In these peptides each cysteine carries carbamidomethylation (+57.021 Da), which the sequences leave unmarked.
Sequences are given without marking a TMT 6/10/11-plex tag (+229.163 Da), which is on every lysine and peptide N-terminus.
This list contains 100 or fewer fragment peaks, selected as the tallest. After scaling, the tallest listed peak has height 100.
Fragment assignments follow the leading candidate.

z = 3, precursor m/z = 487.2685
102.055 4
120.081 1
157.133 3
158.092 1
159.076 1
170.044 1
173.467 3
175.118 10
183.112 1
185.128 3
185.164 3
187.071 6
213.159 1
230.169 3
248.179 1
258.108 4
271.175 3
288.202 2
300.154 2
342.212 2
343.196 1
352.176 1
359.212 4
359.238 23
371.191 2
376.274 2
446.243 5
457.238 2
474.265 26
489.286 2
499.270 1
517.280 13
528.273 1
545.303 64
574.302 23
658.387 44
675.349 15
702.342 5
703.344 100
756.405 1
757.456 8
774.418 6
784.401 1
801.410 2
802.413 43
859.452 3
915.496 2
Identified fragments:
| m/z | ion |
|---|---|
| 175.118 | y1 +R |
| 288.202 | y2 +I |
| 359.238 | y3 +A |
| 474.265 | y4 +D |
| 545.303 | y5 +A |
| 658.387 | y6 +L |
| 757.456 | y7 +V |
| 359.212 | b1 +E |
| 446.243 | b2 +S |
| 517.280 | b3 +A |
| 574.302 | b4 +G |
| 703.344 | b5 +E |
| 802.413 | b6 +V |
| 915.496 | b7 +L |
| 158.092 | y1-NH3 |
| 271.175 | y2-NH3 |
| 342.212 | y3-NH3 |
| 457.238 | y4-NH3 |
| 528.273 | y5-NH3 |
| 499.270 | b3-H2O |
| 784.401 | b6-H2O |
| 489.286 | a3 |
| 675.349 | a5 |
| 774.418 | a6 |
| 157.133 | LA-CO internal |
| 159.076 | SA internal |
| 185.128 | LA internal |
| 185.164 | VL-CO internal |
| 187.071 | GE internal |
| 213.159 | VL internal |
| 258.108 | AGE internal |
| 300.154 | LAD internal |
| 371.191 | LADA internal |
| 102.055 | E immonium |
| 230.169 | tag ion |
Best candidate: ESAGEVLADAIR
Probability: 99%
Formula: C59[13C]4H107N16[15N]O22
Calculated mass: 1458.7881 Da
Error: -3.0 ppm
Matched intensity: 95%
Cleavages seen: 11 of 11
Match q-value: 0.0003
Organism: Chaetomium thermophilum
Precursor neutral mass: 1458.784 Da
Order not shown by the fragments: none

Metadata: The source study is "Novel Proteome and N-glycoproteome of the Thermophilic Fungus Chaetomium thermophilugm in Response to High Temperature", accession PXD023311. Species of origin: Thermochaetoides thermophila. Sample conditions: strain: CGMCC 3.17990; material: mycelium; medium: CCM medium; time: 3 days growth; temperature: 30, 50 and 55 °C mixed in one TMT set; fraction: 7. The peptides come from proteins digested with trypsin. MS/MS on Q Exactive Plus, fragmentation by HCD.